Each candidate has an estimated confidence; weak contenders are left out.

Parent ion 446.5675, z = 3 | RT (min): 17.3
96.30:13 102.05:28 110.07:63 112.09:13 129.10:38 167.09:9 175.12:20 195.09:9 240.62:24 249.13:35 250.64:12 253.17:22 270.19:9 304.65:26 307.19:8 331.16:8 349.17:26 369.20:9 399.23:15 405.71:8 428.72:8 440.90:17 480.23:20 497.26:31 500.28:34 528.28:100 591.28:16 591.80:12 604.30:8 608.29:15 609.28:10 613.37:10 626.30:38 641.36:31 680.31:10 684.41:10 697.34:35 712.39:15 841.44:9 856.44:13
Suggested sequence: LREEIAEQH[+57.0215]R, 0.90
Theoretical neutral mass: 1336.6848 Da; Precursor error: -3.1 ppm; Matched intensity: 81%; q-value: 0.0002; From protein: Formate acetyltransferase 1 (pflB, P09373); Organism: Escherichia coli; Precursor neutral mass: 1336.681 Da; Residues the ladder does not order: L1-R2
Fragment matches: 102.05 imm E | 110.07 imm H | 112.09 imm R-NH3 | 175.12 y1 | 240.62 y3-NH3²⁺ | 249.13 y3²⁺ | 253.17 b2-NH3 | 270.19 b2 | 304.65 y4-H2O²⁺ | 349.17 y5²⁺ | 369.20 y2 | 399.23 b3 | 405.71 y6²⁺ | 440.90 parent-NH3³⁺ | 480.23 y3-NH3 | 497.26 y3 | 500.28 a4 | 528.28 b4 | 604.30 y9-NH3²⁺ | 608.29 y4-H2O | 613.37 a5 | 626.30 y4 | 641.36 b5 | 680.31 y5-NH3 | 684.41 a6 | 697.34 y5 | 712.39 b6 | 841.44 b7

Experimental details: The sample originates from Escherichia coli. The proteins had been digested by trypsin. Setup: Q Exactive, HCD.